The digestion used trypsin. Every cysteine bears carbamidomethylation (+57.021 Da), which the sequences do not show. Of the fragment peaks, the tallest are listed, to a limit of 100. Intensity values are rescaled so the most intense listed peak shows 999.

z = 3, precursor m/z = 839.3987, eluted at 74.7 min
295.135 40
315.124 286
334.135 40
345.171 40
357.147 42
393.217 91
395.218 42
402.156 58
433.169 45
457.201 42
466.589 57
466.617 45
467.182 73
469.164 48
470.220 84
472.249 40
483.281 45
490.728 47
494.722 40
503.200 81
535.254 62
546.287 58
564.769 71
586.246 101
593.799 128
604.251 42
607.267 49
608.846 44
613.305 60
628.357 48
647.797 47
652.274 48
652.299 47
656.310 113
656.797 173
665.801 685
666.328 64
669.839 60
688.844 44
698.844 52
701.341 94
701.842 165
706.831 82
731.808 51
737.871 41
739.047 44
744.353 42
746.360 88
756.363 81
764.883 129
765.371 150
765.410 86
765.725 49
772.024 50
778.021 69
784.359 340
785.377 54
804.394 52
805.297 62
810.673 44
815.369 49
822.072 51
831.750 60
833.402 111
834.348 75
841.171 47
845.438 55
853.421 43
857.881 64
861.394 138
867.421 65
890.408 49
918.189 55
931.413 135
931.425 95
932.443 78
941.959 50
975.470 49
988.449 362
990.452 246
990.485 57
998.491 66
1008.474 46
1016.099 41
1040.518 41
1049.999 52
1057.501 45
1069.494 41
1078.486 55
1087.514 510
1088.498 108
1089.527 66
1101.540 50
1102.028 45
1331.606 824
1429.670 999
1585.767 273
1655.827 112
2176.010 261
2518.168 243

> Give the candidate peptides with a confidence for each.
DAQSTTEKPVASDVVGFEDFFAR
Certainty: 99%

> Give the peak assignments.
1429.670 → b14
665.801 → b13²⁺
1087.514 → y9
988.449 → y8
784.359 → y6
315.124 → b3
1585.767 → b16
656.797 → b13-H2O²⁺
861.394 → b8
764.883 → b15²⁺
593.799 → y10²⁺
1655.827 → y15
833.402 → precursor-H2O³⁺
586.246 → b6-H2O
931.425 → y7
393.217 → y3
470.220 → internal PVASD
706.831 → b14-NH3²⁺
503.200 → b5
756.363 → b15-NH3²⁺
564.769 → b11²⁺
998.491 → y18-H2O²⁺
535.254 → y9-H2O²⁺
402.156 → b4
1101.540 → y20²⁺
1057.501 → b10
604.251 → b6
1069.494 → y9-H2O
494.722 → y8²⁺

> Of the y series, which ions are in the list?
y3, y6, y7, y8, y9, y10, y15 and y20.

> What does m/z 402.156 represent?
Ion b4 is the peak at m/z 402.156: the first 4 residues (DAQS), charge 1+.

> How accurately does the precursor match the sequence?
Calculation gives m/z 839.4028, hence an error of -4.9 ppm.